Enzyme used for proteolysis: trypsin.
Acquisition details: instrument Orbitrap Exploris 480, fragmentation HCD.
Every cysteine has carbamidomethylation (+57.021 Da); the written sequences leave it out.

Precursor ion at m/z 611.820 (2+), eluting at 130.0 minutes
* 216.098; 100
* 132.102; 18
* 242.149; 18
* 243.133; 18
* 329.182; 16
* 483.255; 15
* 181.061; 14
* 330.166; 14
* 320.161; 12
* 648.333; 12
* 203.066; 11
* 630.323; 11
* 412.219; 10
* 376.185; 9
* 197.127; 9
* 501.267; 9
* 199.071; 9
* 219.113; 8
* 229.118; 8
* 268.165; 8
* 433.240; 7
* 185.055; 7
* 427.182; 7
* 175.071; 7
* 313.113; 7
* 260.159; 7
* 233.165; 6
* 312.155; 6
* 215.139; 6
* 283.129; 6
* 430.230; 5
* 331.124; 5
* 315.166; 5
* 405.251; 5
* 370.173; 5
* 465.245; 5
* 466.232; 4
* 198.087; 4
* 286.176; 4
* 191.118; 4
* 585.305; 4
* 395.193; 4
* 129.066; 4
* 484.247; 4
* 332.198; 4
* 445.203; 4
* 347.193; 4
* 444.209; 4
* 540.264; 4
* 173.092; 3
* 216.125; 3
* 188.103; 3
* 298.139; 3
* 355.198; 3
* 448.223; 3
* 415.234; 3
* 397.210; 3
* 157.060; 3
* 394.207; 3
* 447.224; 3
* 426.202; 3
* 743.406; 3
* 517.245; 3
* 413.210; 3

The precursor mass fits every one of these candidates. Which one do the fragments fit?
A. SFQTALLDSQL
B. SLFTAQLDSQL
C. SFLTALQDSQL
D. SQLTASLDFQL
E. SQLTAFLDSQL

SQLTAFLDSQL, candidate E.

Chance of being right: 99%
Assignments: y1+ = 132.102, internal TA = 173.092, internal DS-CO = 175.071, internal DS-H2O = 185.055, a2+ = 188.103, internal AF-CO = 191.118, internal LT-H2O = 197.127, b2-H2O+ = 198.087, b2-NH3+ = 199.071, internal DS = 203.066, internal LT = 215.139, b2+ = 216.098, internal AF = 219.113, internal LD = 229.118, y2-H2O+ = 242.149, y2-NH3+ = 243.133, y2+ = 260.159, internal LTA-H2O = 268.165, internal LTA = 286.176, b3-NH3+ = 312.155, internal DSQ-H2O = 313.113, internal TAF = 320.161, b3+ = 329.182, y3-NH3+ = 330.166, internal DSQ = 331.124, internal AFL = 332.198, y3+ = 347.193, internal FLD = 376.185, b4-H2O+ = 412.219, b4+ = 430.230, internal LTAF = 433.240, y4-H2O+ = 444.209, internal AFLD = 447.224, b5-H2O+ = 483.255, b5+ = 501.267, b6-H2O+ = 630.323, b6+ = 648.333, b7-H2O+ = 743.406